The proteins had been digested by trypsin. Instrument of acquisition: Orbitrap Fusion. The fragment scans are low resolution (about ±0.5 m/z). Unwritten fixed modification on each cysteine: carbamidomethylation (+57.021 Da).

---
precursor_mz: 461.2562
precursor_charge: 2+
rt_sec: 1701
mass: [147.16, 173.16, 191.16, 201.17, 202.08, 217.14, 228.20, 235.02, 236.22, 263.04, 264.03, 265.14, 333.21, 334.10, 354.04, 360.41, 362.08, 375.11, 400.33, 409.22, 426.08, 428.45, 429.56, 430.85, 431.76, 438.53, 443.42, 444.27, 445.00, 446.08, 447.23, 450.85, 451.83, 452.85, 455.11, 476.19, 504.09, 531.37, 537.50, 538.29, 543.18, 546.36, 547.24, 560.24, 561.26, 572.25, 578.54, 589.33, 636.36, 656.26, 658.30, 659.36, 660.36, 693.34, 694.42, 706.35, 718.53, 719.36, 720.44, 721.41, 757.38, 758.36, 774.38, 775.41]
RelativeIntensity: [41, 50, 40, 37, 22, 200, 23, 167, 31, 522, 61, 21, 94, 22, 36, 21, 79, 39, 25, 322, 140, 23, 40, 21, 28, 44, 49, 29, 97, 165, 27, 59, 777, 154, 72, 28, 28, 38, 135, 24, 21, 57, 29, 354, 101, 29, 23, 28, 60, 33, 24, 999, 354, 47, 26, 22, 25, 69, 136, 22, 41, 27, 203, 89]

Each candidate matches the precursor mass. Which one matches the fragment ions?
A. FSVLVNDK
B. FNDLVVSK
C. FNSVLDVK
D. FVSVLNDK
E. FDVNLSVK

E, which is FDVNLSVK.

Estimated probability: 99%
Annotated peaks:
y1: 147.16
y3: 333.21
y4: 446.08
y5: 560.24
y6: 659.36
y7: 774.38
b2: 263.04
b3: 362.08
b4: 476.19
b5: 589.33
b5-NH3: 572.25
b6-H2O: 658.30
a2: 235.02
precursor-H2O++: 451.83
y4 iso1: 447.23
y5 iso1: 561.26
y6 iso1: 660.36